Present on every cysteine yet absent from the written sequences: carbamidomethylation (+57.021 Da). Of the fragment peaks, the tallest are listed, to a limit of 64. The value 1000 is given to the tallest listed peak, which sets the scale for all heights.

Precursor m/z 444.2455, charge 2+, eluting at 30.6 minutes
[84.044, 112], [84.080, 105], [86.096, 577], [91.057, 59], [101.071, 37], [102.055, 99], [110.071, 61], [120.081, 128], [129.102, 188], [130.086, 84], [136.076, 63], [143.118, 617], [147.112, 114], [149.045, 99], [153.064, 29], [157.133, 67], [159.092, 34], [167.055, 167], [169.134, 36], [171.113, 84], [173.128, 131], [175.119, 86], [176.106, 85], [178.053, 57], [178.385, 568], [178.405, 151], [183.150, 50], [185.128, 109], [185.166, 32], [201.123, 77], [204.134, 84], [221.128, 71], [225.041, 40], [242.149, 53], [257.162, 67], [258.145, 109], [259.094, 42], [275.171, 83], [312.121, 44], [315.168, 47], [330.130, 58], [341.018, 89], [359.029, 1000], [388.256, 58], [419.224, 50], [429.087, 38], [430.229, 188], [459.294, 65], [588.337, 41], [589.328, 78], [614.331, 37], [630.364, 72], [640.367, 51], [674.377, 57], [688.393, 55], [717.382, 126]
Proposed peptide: GLEEALQK
Match probability: 0.95
Modifications: none
Precursor error: +0.5 ppm
Matched intensity: 39%
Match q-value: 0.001
Species: Homo sapiens
Neutral mass: 886.476 Da
Fragment ions: 147.11 y1 | 275.17 y2 | 388.26 y3 | 459.29 y4 | 588.34 y5 | 717.38 y6 | 171.11 b2 | 129.10 y1-H2O | 130.09 y1-NH3 | 257.16 y2-H2O | 258.15 y2-NH3 | 143.12 a2 | 312.12 int. EEA-H2O | 330.13 int. EEA | 84.04 Imm-E-H2O | 84.08 Imm-K-NH3 | 86.10 Imm-L/I | 101.07 Imm-Q | 102.06 Imm-E

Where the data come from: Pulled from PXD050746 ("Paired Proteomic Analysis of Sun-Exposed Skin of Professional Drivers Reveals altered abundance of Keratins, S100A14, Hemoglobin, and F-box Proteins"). Sample origin: Homo sapiens. The sample: material: facial skin (microdermabrasion sample). Proteins were digested with trypsin. How were the spectra acquired? On Orbitrap Fusion Lumos, using HCD.